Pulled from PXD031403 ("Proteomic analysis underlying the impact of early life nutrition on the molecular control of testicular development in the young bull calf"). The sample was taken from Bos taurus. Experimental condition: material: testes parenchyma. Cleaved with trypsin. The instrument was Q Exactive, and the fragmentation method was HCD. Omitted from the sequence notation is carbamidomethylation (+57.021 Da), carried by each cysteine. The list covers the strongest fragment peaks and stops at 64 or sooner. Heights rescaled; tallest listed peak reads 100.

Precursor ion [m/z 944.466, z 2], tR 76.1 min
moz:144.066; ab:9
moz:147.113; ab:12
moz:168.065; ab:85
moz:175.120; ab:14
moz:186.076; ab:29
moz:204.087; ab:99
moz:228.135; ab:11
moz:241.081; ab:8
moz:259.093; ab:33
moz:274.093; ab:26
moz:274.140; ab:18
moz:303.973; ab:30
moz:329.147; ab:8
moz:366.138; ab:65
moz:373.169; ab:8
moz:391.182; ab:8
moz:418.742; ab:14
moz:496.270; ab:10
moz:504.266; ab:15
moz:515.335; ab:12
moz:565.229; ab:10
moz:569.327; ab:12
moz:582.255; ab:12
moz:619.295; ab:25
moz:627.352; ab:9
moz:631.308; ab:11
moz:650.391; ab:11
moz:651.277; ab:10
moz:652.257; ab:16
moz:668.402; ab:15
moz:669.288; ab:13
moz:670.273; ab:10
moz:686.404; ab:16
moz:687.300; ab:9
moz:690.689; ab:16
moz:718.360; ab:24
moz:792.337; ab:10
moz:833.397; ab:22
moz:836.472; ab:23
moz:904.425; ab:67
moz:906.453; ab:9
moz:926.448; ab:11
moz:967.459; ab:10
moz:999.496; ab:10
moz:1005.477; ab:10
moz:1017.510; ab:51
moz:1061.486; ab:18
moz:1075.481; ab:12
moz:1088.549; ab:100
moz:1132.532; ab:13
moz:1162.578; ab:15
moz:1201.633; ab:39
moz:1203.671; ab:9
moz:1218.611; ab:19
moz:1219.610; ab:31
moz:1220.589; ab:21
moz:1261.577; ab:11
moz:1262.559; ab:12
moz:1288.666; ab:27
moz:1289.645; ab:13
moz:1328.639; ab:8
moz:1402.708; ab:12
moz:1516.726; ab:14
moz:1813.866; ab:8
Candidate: EELNNSIAIADVDLEDK - 0.99
Intensity explained: 38%
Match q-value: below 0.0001
From protein: S1 RNA-binding domain-containing protein 1 (SRBD1, G3N3X2)
Position in protein: 100-116
Taxon: Bos taurus
Precursor neutral mass: 1886.917 Da
Order not fixed by the main ion series: L3-N4, E15-D16
Peak annotations: 147.113 -> y1, 391.182 -> y3, 504.266 -> y4, 619.295 -> y5, 718.360 -> y6, 833.397 -> y7, 904.425 -> y8, 1017.510 -> y9, 1088.549 -> y10, 1201.633 -> y11, 1288.666 -> y12, 1402.708 -> y13, 259.093 -> b2, 687.300 -> b6, 373.169 -> y3-18, 999.496 -> y9-18, 241.081 -> b2-18, 582.255 -> b5-18, 669.288 -> b6-18, 670.273 -> b6-17